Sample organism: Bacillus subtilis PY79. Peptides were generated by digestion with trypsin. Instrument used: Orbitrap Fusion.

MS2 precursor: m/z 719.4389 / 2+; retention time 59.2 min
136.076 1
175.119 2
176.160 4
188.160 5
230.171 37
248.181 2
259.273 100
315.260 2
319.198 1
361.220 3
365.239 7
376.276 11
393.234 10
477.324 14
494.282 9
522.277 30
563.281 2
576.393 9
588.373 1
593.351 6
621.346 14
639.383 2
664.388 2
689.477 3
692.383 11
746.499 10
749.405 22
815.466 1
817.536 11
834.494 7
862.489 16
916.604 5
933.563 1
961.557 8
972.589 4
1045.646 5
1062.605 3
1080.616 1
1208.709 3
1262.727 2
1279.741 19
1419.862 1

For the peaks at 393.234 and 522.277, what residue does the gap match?
Taking the difference yields 129.043, in agreement with glutamate (E), residue mass 129.043.

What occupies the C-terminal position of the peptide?
K, lysine.

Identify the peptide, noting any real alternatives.
(tmt)-YEVAGLVTK(tmt)
Confidence in the match: secure, 99%

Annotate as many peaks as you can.
Y immonium 136.076
whole tag 230.171
a1 365.239
y1 376.276
b1 393.234
y2 477.324
a2 494.282
b2 522.277
y3 576.393
a3 593.351
b3 621.346
a4 664.388
y4 689.477
b4 692.383
y5 746.499
b5 749.405
y6 817.536
a6 834.494
b6 862.489
y7 916.604
a7 933.563
b7 961.557
y8 1045.646
b8 1062.605

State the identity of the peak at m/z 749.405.
For m/z 749.405, the assignment is b5: the first 5 residues (YEVAG), charge 1+.